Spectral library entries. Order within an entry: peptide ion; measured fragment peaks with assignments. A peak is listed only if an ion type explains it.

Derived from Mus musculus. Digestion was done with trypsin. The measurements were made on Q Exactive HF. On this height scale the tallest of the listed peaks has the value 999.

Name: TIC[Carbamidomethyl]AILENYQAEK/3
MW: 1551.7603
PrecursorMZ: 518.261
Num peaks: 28
102.055 380 imm. E
129.102 436 y1-H2O
130.086 210 y1-NH3
133.043 258 imm. C(cam)
136.076 756 imm. Y
147.113 434 y1
187.144 999 a2
204.080 281 int(C[Carbamidomethyl]A-CO)
215.139 437 b2
232.075 511 int(C[Carbamidomethyl]A)
258.145 194 y2-H2O
276.156 145 y2
292.128 118 int(YQ)
345.159 500 int(IC[Carbamidomethyl]A)
347.193 414 y3
375.169 365 b3
406.172 117 int(NYQ)
428.196 338 b4-H2O
446.207 566 b4
458.225 302 y4-NH3
475.251 221 y4
531.297 282 a5
541.280 260 b5-H2O
559.290 178 b5
638.315 252 y5
752.358 418 y6
864.375 213 y7-NH3
881.397 223 y7
Match probability: 99%

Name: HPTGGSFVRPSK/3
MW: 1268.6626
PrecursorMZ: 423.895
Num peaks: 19
110.072 999 imm. H
112.087 48 imm. R-NH3
120.081 318 imm. F
129.103 393 y1-H2O
130.087 118 y1-NH3
147.113 103 y1
171.113 145 int(PT-CO)
199.108 65 int(PT)
235.119 317 b2
331.199 41 y3
440.260 70 int(VRPS)
487.302 44 y4
586.368 107 y5
684.321 71 b7
733.433 39 y6
934.505 242 y9
1035.553 104 y10
1132.613 164 y11
1269.671 216 precursor
Match probability: 99%

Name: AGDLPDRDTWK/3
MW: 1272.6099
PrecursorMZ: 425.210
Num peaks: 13
129.066 206 b2
129.102 355 y1-H2O
130.086 251 y1-NH3
147.113 328 y1
159.091 453 imm. W
244.093 141 b3
484.215 62 int(PDRD)
771.339 101 int(PDRDTW)
900.426 136 y7-NH3
917.448 999 y7
1030.531 396 y8
1145.562 134 y9
1202.578 426 y10
Match probability: 99%

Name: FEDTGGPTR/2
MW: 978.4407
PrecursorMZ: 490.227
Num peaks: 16
120.081 999 imm. F
127.087 143 int(GP-CO)
155.082 85 int(GP)
175.119 94 y1
249.124 383 a2
277.118 130 b2
356.194 65 y3-NH3
373.221 36 y3
392.147 35 b3
430.243 64 y4
487.263 194 y5
588.313 311 y6
685.327 43 y7-H2O
703.338 559 y7
814.370 68 y8-H2O
832.385 215 y8
Match probability: 99%

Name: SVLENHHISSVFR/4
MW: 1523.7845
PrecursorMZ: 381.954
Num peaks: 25
110.072 312 imm. H
120.081 148 imm. F
158.092 49 y1-NH3
159.112 999 a2
175.119 206 y1
187.107 136 b2
215.138 118 int(LE-CO)
223.155 50 int(HI-CO)
243.133 44 int(LE)
251.149 38 int(HI)
252.109 77 int(NH)
305.160 91 y2-NH3
322.187 266 y2
421.256 66 y3
508.287 147 y4
518.207 38 int(ENHH)
595.318 376 y5
708.403 218 y6
845.468 220 y7
982.525 101 y8
1079.534 38 y9-NH3
1096.565 72 y9
1207.588 146 y10-H2O
1225.606 134 y10
1338.687 157 y11
Match probability: 99%

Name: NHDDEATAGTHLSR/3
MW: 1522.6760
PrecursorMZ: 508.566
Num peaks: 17
102.055 179 imm. E
110.072 999 imm. H
175.119 672 y1
235.083 300 b2-NH3
262.151 207 y2
307.175 107 y5(2+)
335.686 80 y6(2+)
375.236 411 y3
470.552 90 y13(3+)
502.894 86 precursor-NH3(3+)
512.295 617 y4
611.207 148 b5
613.343 99 y5
670.363 440 y6
682.241 98 b6
741.398 454 y7
1523.692 174 precursor
Match probability: 99%